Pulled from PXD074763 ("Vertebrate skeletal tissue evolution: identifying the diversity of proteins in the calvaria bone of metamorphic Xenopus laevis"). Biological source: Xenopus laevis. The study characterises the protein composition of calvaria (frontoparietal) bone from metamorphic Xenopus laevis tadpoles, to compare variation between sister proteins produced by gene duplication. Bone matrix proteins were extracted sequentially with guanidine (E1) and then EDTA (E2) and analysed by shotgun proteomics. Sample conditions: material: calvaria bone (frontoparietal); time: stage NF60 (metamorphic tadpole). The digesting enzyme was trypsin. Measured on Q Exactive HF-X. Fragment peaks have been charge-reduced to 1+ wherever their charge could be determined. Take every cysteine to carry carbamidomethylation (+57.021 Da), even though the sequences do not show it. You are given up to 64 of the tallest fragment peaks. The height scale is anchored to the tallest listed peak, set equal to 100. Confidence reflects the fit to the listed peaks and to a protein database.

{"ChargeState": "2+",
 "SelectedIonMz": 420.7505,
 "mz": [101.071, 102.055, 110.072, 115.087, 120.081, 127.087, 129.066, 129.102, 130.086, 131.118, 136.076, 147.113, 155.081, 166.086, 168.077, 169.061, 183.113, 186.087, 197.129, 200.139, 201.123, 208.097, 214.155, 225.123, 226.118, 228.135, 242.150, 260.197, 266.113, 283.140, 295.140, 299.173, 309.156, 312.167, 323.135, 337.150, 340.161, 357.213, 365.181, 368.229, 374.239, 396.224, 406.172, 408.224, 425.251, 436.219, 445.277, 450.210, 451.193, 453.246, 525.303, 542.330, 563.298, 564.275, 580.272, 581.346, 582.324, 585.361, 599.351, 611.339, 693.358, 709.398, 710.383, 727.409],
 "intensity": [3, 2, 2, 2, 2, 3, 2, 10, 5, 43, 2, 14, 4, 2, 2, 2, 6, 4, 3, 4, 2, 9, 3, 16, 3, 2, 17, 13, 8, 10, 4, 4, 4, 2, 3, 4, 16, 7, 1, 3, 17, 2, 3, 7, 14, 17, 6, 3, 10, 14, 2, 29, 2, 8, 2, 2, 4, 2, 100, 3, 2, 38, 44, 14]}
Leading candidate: IQGPANIK
Assignment confidence: confident
PTMs: none; Elemental formula: C37H65N11O11; Calculated monoisotopic mass: 839.4865 Da; Precursor error: -0.1 ppm; Cleavage: one end was not made by the enzyme
Fragment assignments:
y6 599.351
y7-NH3 710.383
y5 542.330
b2 242.150
y3 374.239
int. GPAN 340.161
b2-NH3 225.123
y1 147.113
y7 727.409
y2 260.197
int. QGP 283.140
y1-H2O 129.102
b6-NH3 564.275
y3-NH3 357.213
y4 445.277
y1-NH3 130.086
int. GP 155.081
b3 299.173
int. QG 186.087
y6-NH3 582.324
int. NI-CO 200.139
int. GP-CO 127.087
int. GPA 226.118
a2 214.155
immonium Q 101.071
a4 368.229
y5-NH3 525.303
int. NI 228.135
b4 396.224
b6-H2O 563.298